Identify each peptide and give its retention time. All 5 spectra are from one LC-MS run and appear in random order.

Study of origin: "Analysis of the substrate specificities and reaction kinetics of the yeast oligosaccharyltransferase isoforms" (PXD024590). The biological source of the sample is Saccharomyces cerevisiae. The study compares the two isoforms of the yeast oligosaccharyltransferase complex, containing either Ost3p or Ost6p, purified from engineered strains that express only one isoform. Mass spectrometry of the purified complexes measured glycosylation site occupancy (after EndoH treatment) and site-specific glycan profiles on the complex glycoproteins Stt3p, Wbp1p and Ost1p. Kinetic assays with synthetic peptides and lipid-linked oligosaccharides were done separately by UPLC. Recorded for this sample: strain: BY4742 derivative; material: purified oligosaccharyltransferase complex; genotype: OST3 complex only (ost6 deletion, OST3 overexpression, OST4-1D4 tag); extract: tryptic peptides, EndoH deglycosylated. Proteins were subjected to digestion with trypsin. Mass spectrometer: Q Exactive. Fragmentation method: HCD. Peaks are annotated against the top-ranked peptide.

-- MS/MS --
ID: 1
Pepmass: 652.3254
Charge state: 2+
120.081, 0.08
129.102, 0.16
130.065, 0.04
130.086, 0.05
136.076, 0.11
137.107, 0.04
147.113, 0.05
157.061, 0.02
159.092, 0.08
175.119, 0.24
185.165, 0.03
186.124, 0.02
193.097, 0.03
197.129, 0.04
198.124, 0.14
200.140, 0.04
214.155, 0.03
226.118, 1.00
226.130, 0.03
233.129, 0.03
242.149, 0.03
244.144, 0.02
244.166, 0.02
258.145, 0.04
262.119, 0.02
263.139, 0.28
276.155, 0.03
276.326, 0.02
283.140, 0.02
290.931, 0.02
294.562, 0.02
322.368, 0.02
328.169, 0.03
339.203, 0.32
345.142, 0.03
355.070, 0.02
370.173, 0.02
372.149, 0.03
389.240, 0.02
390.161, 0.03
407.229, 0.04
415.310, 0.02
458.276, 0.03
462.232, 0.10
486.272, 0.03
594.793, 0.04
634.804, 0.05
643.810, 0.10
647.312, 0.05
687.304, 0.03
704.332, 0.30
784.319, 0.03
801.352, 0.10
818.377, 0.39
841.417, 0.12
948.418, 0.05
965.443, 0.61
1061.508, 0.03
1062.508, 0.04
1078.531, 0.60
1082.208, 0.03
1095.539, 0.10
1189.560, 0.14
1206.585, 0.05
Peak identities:
* 226.118 = b2
* 965.443 = y9
* 1078.531 = y10
* 818.377 = y8
* 339.203 = b3
* 704.332 = y7
* 175.119 = y1
* 1189.560 = y11-NH3
* 198.124 = a2
* 462.232 = y4
* 643.810 = precursor-NH3^2
* 801.352 = y8-NH3
* 120.081 = F immonium
* 647.312 = y6
* 948.418 = y9-NH3
* 1206.585 = y11
* 594.793 = y11-H2O^2
* 1062.508 = y10-NH3 isotope
* 458.276 = a4
* 242.149 = internal QL
* 1061.508 = y10-NH3
* 214.155 = internal QL-CO
* 687.304 = y7-NH3
* 486.272 = b4
* 262.119 = internal FN
First choice: PQLFNGGQATDR (0.99)
RT: 35.7 min

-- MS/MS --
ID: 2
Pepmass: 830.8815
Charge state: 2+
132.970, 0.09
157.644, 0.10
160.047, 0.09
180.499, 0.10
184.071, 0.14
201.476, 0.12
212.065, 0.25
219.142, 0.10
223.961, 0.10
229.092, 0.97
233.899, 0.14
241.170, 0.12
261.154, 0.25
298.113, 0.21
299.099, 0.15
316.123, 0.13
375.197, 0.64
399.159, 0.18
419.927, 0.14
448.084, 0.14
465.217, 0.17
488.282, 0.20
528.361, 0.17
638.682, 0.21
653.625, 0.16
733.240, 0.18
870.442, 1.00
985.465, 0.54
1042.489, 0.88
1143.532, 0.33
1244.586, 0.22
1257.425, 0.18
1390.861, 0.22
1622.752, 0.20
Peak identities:
* 870.442 = y8
* 229.092 = b2
* 1042.489 = y10
* 375.197 = y3
* 985.465 = y9
* 1143.532 = y11
* 261.154 = y2
* 212.065 = b2-NH3
* 1244.586 = y12
* 298.113 = b3-H2O
* 488.282 = y4
* 399.159 = b4-H2O
* 299.099 = b3-NH3
* 316.123 = b3
First choice: NNSTTTGN[Deamidated]GPNNINNK (0.98)
RT: 13.4 min

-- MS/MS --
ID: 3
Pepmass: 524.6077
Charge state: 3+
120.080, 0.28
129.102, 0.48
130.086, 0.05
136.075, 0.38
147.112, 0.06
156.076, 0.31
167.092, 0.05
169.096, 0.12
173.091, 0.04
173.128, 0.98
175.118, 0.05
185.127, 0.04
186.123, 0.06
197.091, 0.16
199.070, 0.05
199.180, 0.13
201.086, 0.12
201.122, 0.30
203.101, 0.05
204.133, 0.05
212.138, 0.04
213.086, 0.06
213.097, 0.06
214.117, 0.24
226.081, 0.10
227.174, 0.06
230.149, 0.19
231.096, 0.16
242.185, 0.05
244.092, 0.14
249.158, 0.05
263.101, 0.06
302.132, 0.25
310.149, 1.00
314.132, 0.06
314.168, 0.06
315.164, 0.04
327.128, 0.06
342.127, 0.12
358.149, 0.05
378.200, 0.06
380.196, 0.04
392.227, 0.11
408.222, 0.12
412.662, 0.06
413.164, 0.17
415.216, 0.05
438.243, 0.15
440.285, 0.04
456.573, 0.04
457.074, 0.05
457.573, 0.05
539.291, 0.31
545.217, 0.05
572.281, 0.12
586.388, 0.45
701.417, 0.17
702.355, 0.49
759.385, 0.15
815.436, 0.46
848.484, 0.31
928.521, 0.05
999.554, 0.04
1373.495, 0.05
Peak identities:
* 310.149 = y3
* 702.355 = y6
* 815.436 = y7
* 136.075 = Y immonium
* 156.076 = y1
* 539.291 = y5
* 302.132 = internal TEA
* 214.117 = b2
* 197.091 = b2-NH3
* 438.243 = y4
* 408.222 = y7^2
* 314.168 = internal EAI
* 186.123 = a2
* 378.200 = internal LYT
* 213.097 = y2
* 928.521 = y8
* 415.216 = internal TEAI
* 999.554 = y9
* 315.164 = a3
First choice: VNETEAILYTKPGH (0.99)
RT: 42.0 min

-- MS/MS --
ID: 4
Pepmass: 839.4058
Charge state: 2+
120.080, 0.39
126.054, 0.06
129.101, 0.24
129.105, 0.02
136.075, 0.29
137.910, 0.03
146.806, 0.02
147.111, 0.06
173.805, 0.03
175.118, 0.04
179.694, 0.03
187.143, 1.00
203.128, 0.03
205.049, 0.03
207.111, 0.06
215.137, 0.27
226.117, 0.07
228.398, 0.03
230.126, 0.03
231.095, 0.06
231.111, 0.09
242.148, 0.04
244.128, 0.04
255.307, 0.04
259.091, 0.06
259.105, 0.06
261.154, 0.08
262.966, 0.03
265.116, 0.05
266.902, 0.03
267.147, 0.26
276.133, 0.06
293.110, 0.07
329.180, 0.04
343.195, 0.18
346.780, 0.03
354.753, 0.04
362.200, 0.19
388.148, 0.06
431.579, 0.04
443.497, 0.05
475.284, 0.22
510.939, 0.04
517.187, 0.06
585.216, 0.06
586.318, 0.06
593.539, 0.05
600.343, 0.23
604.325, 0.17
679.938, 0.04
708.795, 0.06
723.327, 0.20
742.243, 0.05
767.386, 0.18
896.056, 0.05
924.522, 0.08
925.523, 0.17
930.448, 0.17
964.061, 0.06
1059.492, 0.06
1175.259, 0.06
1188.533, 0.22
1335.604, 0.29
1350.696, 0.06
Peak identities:
* 187.143 = a2
* 120.080 = F immonium
* 136.075 = Y immonium
* 1335.604 = y10
* 215.137 = b2
* 129.101 = y1-H2O
* 1188.533 = y9
* 475.284 = y4
* 723.327 = y11-H2O^2
* 362.200 = y3
* 767.386 = y6
* 343.195 = b3
* 604.325 = y5
* 930.448 = y7
* 261.154 = y2
* 293.110 = internal EY
* 231.095 = internal EE-CO
* 259.091 = internal EE
* 147.111 = y1
* 585.216 = internal EEYY
* 586.318 = y5-H2O
* 276.133 = internal QF
* 1059.492 = y8
* 265.116 = internal EY-CO
* 242.148 = internal IQ
* 329.180 = internal LTN
* 244.128 = y2-NH3
First choice: TIQFEEYYELTNK (0.99)
RT: 73.1 min

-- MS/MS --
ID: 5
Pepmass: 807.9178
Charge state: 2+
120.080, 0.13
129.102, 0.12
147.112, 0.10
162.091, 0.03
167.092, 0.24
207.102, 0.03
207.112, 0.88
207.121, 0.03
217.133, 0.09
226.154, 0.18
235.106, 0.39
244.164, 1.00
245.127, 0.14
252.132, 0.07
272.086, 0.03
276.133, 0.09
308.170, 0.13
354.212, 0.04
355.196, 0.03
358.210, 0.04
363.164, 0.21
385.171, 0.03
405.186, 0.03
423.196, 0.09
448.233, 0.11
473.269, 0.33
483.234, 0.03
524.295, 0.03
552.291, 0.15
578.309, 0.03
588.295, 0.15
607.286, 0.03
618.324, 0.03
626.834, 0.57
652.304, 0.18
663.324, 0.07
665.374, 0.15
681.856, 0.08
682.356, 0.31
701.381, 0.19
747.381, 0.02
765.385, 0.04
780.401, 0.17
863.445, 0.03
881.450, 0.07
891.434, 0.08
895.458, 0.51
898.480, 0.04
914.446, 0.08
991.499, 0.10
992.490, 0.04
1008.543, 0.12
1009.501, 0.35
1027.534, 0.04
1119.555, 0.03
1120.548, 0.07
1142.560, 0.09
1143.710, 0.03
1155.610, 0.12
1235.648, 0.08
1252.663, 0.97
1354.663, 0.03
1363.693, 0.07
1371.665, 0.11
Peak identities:
* 244.164 = y2
* 1252.663 = y10
* 207.112 = a2
* 626.834 = y10^2
* 895.458 = y7
* 235.106 = b2
* 473.269 = y4
* 682.356 = y11-NH3^2
* 363.164 = b3
* 701.381 = y6
* 226.154 = y2-H2O
* 780.401 = internal PFIH[Carbamidomethyl]LD
* 552.291 = internal PFIH[Carbamidomethyl]
* 588.295 = y5
* 665.374 = internal PFIH[Carbamidomethyl]L
* 245.127 = internal PF
* 120.080 = F immonium
* 308.170 = internal IH[Carbamidomethyl]
* 129.102 = y1-H2O
* 1008.543 = y8
* 1155.610 = y9
* 1371.665 = b11
* 448.233 = y7^2
* 147.112 = y1
* 1142.560 = b9
* 276.133 = internal FQ
* 217.133 = internal PF-CO
* 423.196 = internal H[Carbamidomethyl]LD
* 914.446 = b7
* 681.856 = y11-H2O^2
* 1363.693 = y11-NH3
* 358.210 = internal PFI
* 354.212 = y3-H2O
* 1027.534 = b8
* 607.286 = b5
* 355.196 = y3-NH3
* 578.309 = y9^2
* 618.324 = y10-NH3^2
First choice: SFQPFIH[Carbamidomethyl]LDTQPK (0.90)
RT: 60.7 min